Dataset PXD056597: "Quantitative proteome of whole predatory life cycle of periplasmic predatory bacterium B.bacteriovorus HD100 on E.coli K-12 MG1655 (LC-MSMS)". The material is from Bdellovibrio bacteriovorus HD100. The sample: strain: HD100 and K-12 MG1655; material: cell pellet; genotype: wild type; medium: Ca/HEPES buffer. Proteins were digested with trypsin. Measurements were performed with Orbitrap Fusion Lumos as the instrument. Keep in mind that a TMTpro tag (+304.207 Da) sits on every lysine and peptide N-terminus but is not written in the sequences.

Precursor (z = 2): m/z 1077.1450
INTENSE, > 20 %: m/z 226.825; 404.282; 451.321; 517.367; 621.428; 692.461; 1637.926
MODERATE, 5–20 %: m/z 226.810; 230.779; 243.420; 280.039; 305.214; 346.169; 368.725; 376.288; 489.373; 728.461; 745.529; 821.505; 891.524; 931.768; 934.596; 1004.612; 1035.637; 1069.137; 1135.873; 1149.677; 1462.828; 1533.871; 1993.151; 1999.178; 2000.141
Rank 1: VLPNYLNTLEAGLK [confident, 99%]
Modifications: only the fixed ones | Elemental formula: C87[13C]14H167N19[15N]4O27 | Precursor error: +0.1 ppm | Intensity explained: 56% | Backbone bonds with an ion: 11 of 13 | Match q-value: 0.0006 | From protein: Gst protein (gst, Q6MHF5) | Position in protein: 132-145 | Observed mass: 2152.275 Da
Interpreted peaks:
- tag ion, 305.214
- a1, 376.288
- b1, 404.282
- y1, 451.321
- a2, 489.373
- b2, 517.367
- y3, 621.428
- y4, 692.461
- b4, 728.461
- y5, 821.505
- b5, 891.524
- y6, 934.596
- b6, 1004.612
- y7, 1035.637
- y8, 1149.677